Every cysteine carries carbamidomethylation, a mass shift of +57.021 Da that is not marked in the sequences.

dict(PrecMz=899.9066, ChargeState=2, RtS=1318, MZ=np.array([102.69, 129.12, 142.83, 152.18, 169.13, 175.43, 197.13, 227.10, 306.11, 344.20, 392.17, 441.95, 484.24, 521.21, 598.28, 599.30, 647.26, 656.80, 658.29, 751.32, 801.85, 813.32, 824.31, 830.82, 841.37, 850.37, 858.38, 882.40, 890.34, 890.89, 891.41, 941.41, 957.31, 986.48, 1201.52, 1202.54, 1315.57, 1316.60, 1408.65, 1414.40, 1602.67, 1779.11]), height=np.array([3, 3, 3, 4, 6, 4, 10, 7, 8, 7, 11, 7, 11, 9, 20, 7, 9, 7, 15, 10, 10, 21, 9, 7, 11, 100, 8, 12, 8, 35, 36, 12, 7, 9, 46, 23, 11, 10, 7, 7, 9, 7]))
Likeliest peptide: VPTGENPYKYEECGR (confident, 99%)
PTMs: only the fixed ones | Chemical formula: C77H115N21O27S | Monoisotopic mass: 1797.7992 Da | Precursor error: -0.3 ppm | Matched intensity: 69% | Bond coverage: 9 of 14 | Precursor neutral mass: 1797.799 Da | Stretches of unproven order: G4-E5, P7-Y8, Y10-E11, C13-R15
Identified fragments:
y14 2+	850.37
y9	1201.52
p-NH3 2+	891.41
p-H2O 2+	890.89
y6	813.32
b6	598.28
y10 2+	658.29
y7	941.41
y3	392.17
b8-NH3	841.37
y10	1315.57
b5	484.24
b2	197.13
y13 2+	801.85
y12 2+	751.32
y13	1602.67
y4	521.21
b9	986.48
a2	169.13

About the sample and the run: Sample conditions: run type: standard. Note that fragmentation was by HCD. Origin: chemical peptide synthesis.